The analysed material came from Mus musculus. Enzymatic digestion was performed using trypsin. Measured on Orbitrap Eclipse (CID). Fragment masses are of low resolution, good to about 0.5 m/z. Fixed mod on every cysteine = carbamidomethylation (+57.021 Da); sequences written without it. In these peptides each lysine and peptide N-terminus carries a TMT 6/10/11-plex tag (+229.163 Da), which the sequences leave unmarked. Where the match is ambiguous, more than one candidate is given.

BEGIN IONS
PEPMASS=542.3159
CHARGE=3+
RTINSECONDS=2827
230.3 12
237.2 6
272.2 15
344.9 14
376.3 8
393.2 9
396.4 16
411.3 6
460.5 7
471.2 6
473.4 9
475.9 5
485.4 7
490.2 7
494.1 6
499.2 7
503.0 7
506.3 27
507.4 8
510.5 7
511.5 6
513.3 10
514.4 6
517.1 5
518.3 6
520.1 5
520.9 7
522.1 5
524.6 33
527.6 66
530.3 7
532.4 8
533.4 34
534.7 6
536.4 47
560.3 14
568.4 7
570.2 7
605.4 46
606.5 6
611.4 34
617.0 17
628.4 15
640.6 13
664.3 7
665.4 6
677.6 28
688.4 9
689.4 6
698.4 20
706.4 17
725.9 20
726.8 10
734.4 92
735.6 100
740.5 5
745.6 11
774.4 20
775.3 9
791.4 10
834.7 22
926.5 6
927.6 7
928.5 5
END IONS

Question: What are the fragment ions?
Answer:
ion	m/z
y2	272.2
y5	628.4
y6	791.4
y6++	396.4
y9++	560.3
y10++	617.0
b1	393.2
b2	506.3
b3	605.4
b4	706.4
b9++	677.6
b10++	725.9
y5-NH3	611.4
y6-NH3	774.4
b4-H2O	688.4
p-H2O+++	536.4
b2 isotope	507.4
b3 isotope	606.5
y6-NH3 isotope	775.3

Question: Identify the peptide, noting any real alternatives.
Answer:
- YIVTQYSLRPR (99%)